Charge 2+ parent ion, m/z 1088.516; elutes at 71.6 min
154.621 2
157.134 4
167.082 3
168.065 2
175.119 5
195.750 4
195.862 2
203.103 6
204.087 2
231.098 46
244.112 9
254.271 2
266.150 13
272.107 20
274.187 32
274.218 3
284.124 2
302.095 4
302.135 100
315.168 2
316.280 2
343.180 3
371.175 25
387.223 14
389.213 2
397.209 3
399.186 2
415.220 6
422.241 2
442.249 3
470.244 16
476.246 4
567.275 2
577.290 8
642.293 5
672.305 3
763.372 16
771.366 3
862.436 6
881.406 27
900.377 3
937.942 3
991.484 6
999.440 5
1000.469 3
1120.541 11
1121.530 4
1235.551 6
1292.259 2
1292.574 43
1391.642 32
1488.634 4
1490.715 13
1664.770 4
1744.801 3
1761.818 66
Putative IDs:
- TEAIPC[Propionamide]VVGDEEVWTSDVR 0.99
Modifications: propionamide on C6
Theoretical neutral mass: 2175.0154 Da
Explained intensity: 87%
Bonds covered: 17 of 18
Protein: Delta-1-pyrroline-5-carboxylate dehydrogenase, mitochondrial (ALDH4A1, A7YWE4)
Position in protein: 61-79
Species: Bos taurus
Order taken from the database: T1-E2
Annotation: 302.135 (b3); 1761.818 (y15); 231.098 (b2); 1292.574 (y11); 274.187 (y2); 1391.642 (y12); 881.406 (y15++); 371.175 (internal PC[Propionamide]V); 272.107 (internal PC[Propionamide]); 763.372 (y6); 470.244 (internal PC[Propionamide]VV); 387.223 (a4); 1490.715 (y13); 1120.541 (y9); 244.112 (internal PC[Propionamide]-CO); 577.290 (y5); 203.103 (a2); 415.220 (b4); 1235.551 (y10); 991.484 (y8); 862.436 (y7); 642.293 (internal PC[Propionamide]VVGD); 175.119 (y1); 476.246 (y4); 1664.770 (y14); 937.942 (y16++); 397.209 (b4-H2O); 1744.801 (y15-NH3); 284.124 (b3-H2O); 389.213 (y3)

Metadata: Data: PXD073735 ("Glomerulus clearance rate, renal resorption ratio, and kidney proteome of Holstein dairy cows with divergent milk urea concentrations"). The analysed material came from Bos taurus. Experimental condition: strain: German Holstein; material: kidney cortex and medulla; medium: total mixed ration, 15% crude protein. Protein digestion was performed with trypsin. The measurements were made on Q Exactive HF.